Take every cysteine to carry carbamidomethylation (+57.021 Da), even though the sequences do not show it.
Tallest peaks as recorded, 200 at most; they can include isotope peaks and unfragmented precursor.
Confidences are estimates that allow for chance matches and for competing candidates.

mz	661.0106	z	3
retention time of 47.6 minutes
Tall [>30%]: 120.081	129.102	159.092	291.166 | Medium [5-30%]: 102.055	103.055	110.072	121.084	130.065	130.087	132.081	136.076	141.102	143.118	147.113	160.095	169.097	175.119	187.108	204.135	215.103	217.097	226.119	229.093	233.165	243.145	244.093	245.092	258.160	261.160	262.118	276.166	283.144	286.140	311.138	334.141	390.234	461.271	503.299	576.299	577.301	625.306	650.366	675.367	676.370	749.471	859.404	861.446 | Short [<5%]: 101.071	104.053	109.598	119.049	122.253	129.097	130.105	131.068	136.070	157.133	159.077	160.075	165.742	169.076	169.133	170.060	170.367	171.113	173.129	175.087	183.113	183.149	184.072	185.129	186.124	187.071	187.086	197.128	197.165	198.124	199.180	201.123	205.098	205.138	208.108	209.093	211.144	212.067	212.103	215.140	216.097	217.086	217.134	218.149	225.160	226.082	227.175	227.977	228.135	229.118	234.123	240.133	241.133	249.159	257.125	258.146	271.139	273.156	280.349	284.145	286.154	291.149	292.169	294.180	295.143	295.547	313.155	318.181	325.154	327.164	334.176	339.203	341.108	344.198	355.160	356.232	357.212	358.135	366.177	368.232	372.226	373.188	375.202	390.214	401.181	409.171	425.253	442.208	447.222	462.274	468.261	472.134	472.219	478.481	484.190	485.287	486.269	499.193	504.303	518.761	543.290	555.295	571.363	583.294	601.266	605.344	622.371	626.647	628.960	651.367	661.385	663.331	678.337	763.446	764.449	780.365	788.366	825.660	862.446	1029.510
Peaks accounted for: 147.113: y1 +K, 204.135: y2 +G, 291.166: y3 +S, 390.234: y4 +V, 461.271: y5 +A, 576.299: y6 +D, 675.367: y7 +V, 861.446: y8 +W, 262.118: b2 +FN, 390.214: b3 +K, 503.299: b4 +L, 650.366: b5 +F, 763.446: b6 +I, 129.102: y1-H2O, 130.087: y1-NH3, 186.124: y2-H2O, 187.108: y2-NH3, 273.156: y3-H2O, 372.226: y4-H2O, 245.092: b2-NH3, 373.188: b3-NH3, 485.287: b4-H2O, 486.269: b4-NH3, 243.145: b4-H2O²⁺, 234.123: a2, 622.371: a5, 143.118: int AV-CO, 159.077: int DA-CO, 171.113: int AV, 187.071: int DA, 215.103: int VD, 216.097: int NE-CO, 226.082: int NE-H2O, 228.135: int IN, 229.093: int NN, 233.165: int LF-CO, 240.133: int AVS-H2O, 244.093: int NE, 258.146: int AVS, 258.160: int WV-CO, 261.160: int LF, 286.140: int VDA, 286.154: int WV, 356.232: int NKL, 358.135: int NNE, 375.202: int FIN, 401.181: int WVD, 472.219: int WVDA, 102.055: immonium E, 120.081: immonium F, 159.092: immonium W, 121.084: immonium F+i, 130.105: y1-H2O+i, 160.095: immonium W+i, 205.138: y2+i, 292.169: y3+i, 462.274: y5+i, 504.303: b4+i, 577.301: y6+i, 651.367: b5+i, 676.370: y7+i, 764.449: b6+i, 862.446: y8+i
Likeliest peptide: FNKLFINNEWVDAVSGK
Confidence: confident, 99%
Mods: none
Elemental formula: C92H137N23O26
Calculated monoisotopic mass: 1980.0105 Da
Precursor mass error: -0.3 ppm
Intensity explained: 64%
Bonds covered: 13 of 16
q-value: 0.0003
Neutral mass: 1980.010 Da

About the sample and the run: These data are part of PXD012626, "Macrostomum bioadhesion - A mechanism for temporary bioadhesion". The sample under study is from Macrostomum lignano. Sample conditions: strain: DV1. Enzymatic digestion was performed using trypsin. Setup: Q Exactive, HCD.